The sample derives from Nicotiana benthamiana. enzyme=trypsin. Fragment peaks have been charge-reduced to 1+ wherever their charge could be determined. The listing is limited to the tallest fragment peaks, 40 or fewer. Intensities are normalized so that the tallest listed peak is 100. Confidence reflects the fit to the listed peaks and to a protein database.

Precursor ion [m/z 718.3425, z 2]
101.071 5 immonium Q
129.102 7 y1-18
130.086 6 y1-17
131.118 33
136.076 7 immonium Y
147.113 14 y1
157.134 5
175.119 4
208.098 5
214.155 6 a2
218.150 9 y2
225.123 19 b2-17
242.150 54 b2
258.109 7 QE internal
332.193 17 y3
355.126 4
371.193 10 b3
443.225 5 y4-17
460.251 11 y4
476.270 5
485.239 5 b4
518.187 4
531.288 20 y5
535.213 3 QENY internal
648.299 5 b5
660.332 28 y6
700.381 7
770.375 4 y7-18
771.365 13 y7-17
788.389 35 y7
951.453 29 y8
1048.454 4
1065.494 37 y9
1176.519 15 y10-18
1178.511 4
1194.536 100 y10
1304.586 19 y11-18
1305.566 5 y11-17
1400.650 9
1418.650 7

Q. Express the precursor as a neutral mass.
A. 1434.670 Da, calculated as (m/z − 1.00728) × 2.

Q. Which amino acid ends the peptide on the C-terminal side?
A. The residue is lysine (K).

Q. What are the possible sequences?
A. LQENYQEAQNAK
Estimated confidence: secure

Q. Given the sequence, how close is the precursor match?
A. The calculated m/z is 718.3442, so the error is -2.4 ppm.

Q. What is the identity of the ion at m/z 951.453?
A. At m/z 951.453: y8, corresponding to the last 8 residues (YQEAQNAK), charge 1+.

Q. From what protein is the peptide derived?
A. Probable mediator of RNA polymerase II transcription subunit 26c (LOC104234301, A0A1U7X5L1, Nicotiana sylvestris), residues 307 to 318; it is shared, with other genes numbering 1.

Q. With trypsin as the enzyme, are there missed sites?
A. Missed sites: 0.